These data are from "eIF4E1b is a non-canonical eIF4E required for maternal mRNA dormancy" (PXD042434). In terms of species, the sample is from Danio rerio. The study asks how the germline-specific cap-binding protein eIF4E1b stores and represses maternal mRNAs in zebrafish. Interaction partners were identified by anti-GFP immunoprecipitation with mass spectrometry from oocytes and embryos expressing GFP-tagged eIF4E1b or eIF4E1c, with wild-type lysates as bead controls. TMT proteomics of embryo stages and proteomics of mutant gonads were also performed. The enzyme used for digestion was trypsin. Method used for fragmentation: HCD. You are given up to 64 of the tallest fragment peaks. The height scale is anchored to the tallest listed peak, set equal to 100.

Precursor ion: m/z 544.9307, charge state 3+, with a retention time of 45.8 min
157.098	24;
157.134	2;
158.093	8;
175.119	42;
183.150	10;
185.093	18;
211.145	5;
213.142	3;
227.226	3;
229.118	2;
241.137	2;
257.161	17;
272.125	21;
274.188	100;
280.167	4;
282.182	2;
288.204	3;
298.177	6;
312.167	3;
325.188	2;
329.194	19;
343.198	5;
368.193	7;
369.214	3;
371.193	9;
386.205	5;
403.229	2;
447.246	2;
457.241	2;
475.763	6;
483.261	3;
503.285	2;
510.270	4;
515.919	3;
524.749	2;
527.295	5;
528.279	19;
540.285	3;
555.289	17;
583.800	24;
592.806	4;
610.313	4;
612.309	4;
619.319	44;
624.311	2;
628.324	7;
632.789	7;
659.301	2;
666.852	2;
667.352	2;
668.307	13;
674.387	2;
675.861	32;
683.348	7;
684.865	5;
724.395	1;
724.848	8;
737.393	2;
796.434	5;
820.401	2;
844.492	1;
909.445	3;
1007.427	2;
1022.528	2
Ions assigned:
175.119	y1 +R
329.194	y3 +PG
555.289	y5 +PE
524.749	y9^2
632.789	y11^2 +SE
668.307	y12^2 +A
724.848	y13^2 +L
515.919	y14^3 +P
185.093	b2 +SP
298.177	b3 +L
369.214	b4 +A
158.093	y1-17
312.167	y3-17
737.393	y7-98
475.763	y9-98^2
540.285	y10-98^2
583.800	y11-98^2
619.319	y12-98^2
659.301	y12-18^2
675.861	y13-98^2
280.167	b3-18
447.246	b9-18^2
157.098	a2
183.150	int(PL-28)
211.145	int(PL)
282.182	int(PLA)
Peptide matches:
1) SPLASEGRLS(ph)PEPGR, 0.95
Modifications: phosphorylation on S10
Calculated monoisotopic mass: 1631.7668 Da
Precursor mass error: +2.1 ppm
Intensity explained: 53%
From protein: La ribonucleoprotein 6, translational regulator a (larp6a, Q6PHD4)
Taxon: Danio rerio
Neutral mass: 1631.770 Da
Stretches of unproven order: S5-E6, G7-S10, P11-E12, P13-G14